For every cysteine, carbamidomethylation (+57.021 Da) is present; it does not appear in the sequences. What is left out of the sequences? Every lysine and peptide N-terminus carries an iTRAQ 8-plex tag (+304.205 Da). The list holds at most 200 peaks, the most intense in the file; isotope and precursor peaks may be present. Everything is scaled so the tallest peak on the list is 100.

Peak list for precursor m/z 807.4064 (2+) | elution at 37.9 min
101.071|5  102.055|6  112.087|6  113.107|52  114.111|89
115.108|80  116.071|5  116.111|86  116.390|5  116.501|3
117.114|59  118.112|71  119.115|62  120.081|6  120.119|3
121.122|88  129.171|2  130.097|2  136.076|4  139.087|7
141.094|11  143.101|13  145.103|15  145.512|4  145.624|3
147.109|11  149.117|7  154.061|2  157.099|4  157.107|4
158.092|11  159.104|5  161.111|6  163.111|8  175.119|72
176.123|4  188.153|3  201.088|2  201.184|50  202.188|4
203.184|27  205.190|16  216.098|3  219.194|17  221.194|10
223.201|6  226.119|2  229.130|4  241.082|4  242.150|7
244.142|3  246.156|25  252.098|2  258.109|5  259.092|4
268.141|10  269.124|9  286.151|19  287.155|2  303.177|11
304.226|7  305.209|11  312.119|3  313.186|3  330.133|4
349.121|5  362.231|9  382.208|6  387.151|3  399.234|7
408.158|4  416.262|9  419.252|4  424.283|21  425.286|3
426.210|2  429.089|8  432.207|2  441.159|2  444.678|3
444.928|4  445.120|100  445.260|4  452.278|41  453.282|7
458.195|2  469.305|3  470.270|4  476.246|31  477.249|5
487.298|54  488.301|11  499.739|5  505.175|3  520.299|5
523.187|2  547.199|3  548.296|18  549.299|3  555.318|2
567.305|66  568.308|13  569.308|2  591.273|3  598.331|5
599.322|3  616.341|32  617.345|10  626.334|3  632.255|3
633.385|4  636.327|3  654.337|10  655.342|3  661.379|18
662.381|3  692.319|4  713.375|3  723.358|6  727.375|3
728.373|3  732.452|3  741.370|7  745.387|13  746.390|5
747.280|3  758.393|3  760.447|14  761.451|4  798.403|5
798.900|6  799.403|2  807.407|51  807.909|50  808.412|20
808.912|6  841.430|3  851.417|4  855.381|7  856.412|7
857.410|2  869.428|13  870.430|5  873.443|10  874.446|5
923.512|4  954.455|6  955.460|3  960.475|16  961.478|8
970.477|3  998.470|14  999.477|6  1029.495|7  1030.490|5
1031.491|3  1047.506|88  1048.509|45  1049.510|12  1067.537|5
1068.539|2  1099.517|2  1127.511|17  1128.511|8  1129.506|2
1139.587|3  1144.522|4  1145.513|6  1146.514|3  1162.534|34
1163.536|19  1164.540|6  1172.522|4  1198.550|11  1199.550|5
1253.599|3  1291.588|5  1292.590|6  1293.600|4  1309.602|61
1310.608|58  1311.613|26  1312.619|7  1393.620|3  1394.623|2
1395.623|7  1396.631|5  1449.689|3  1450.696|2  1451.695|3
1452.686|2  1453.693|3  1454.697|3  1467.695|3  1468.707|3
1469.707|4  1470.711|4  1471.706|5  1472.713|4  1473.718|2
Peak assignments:
ion	m/z
y1 +R	175.119
y2 +Q	303.177
y3 +L	416.262
y4 +A	487.298
y5 +E	616.341
y6 +E	745.387
y7 +Q	873.443
y8 +S	960.475
y9 +S	1047.506
y10 +D	1162.534
b1 +F	452.278
b2 +D	567.305
b3 +S	654.337
b4 +S	741.370
b5 +Q	869.428
b6 +E	998.470
b7 +E	1127.511
b8 +A	1198.550
y1-18	157.107
y1-17	158.092
y2-17	286.151
y3-17	399.234
y4-17	470.270
y5-18	598.331
y5-17	599.322
y6-18	727.375
y7-17	856.412
y9-18	1029.495
y10-18	1144.522
y10-17	1145.513
b3-18	636.327
b4-18	723.358
b5-18	851.417
a1	424.283
a4	713.375
a5	841.430
a6	970.477
a7	1099.517
precursor-18^2	798.403
precursor-17^2	798.900
precursor^2	807.407
int EA	201.088
int SQ	216.098
int EE-18	241.082
int LQ	242.150
int QE	258.109
int EE	259.092
int EEA-18	312.119
int ALQ	313.186
int EEA	330.133
int QEE	387.151
int QEEA	458.195
Q immonium	101.071
E immonium	102.055
R-17 immonium	112.087
cleaved tag	305.209
reporter ion	113.107
reporter ion	114.111
reporter ion	115.108
reporter ion	116.111
reporter ion	117.114
reporter ion	118.112
reporter ion	119.115
reporter ion	120.119
reporter ion	121.122
y1 13C	176.123
y2-17 13C	287.155
a1 13C	425.286
b1 13C	453.282
y4 13C	488.301
b2 13C	568.308
b2 13C2	569.308
y5 13C	617.345
b3 13C	655.342
y6-18 13C	728.373
y6 13C	746.390
precursor-17^2 13C	799.403
precursor^2 13C	807.909
precursor^2 13C2	808.412
precursor^2 13C3	808.912
y7-17 13C	857.410
b5 13C	870.430
y7 13C	874.446
y8 13C	961.478
b6 13C	999.477
y9-18 13C	1030.490
y9-18 13C2	1031.491
y9 13C	1048.509
y9 13C2	1049.510
b7 13C	1128.511
b7 13C2	1129.506
y10-17 13C	1146.514
y10 13C	1163.536
y10 13C2	1164.540
b8 13C	1199.550
What it could be:
1) FDSSQEEALQR: 99%
Modifications: only the fixed ones | Calculated mass: 1612.8000 Da | Error: -1.1 ppm | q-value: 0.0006 | Protein match: Ribosomal RNA processing 12 (Rrp12, M0R3M8)

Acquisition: The biological material was derived from Rattus rattus. Recorded for this sample: material: INS-1E insulinoma cells; strain: INS-1E. Cleavage enzyme: trypsin. Fragmentation was carried out by HCD, with LTQ Orbitrap Velos as the instrument.